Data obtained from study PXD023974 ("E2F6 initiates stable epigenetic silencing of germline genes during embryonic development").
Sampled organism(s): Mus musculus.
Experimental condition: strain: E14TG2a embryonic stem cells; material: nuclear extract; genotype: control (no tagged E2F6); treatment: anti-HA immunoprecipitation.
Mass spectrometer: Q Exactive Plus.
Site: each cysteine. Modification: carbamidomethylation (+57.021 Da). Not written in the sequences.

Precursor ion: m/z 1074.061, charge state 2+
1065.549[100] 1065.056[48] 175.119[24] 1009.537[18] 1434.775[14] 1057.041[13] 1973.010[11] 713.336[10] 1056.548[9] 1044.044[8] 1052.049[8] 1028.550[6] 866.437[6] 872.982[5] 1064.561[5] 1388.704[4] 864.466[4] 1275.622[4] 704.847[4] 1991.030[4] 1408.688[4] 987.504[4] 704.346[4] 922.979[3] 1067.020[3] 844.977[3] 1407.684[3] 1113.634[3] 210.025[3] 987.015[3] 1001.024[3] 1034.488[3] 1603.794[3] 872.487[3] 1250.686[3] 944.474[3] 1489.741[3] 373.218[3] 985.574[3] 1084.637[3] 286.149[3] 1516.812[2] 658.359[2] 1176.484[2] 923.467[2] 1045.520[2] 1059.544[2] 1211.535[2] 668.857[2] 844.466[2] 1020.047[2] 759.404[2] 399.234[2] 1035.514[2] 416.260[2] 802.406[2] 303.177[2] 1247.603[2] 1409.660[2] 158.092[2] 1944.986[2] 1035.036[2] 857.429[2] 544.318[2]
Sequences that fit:
#1 ELCGPRPSHQLLTNQLQR 0.99
Mods: only the fixed ones
Monoisotopic mass: 2146.1066 Da
Matched intensity: 75%
Bonds covered: 14 of 17
Species: Mus musculus
Measured neutral mass: 2146.107 Da
Order taken from the database: L2-C3, P5-R6, P7-S8
Identified fragments: y1-NH3 (158.092), y1 (175.119), y2-NH3 (286.149), y2 (303.177), y3-NH3 (399.234), y3 (416.260), y4 (544.318), y5 (658.359), b6 (713.336), y6 (759.404), b14++ (802.406), y14++ (844.466), y14++ iso1 (844.977), b15-H2O++ (857.429), y15-NH3++ (864.466), b15++ (866.437), y7 (872.487), y15++ (872.982), b16++ (922.979), b16++ iso1 (923.467), y16-NH3++ (944.474), y8 (985.574), b17++ (987.015), b17++ iso1 (987.504), y17-NH3++ (1001.024), y17++ (1009.537), b9 (1034.488), precursor-H2O++ (1065.056), precursor-NH3++ (1065.549), y9 (1113.634), y10 (1250.686), b11 (1275.622), b12 (1388.704), y12 (1434.775), b13 (1489.741), b14 (1603.794), a17 (1944.986), b17 (1973.010)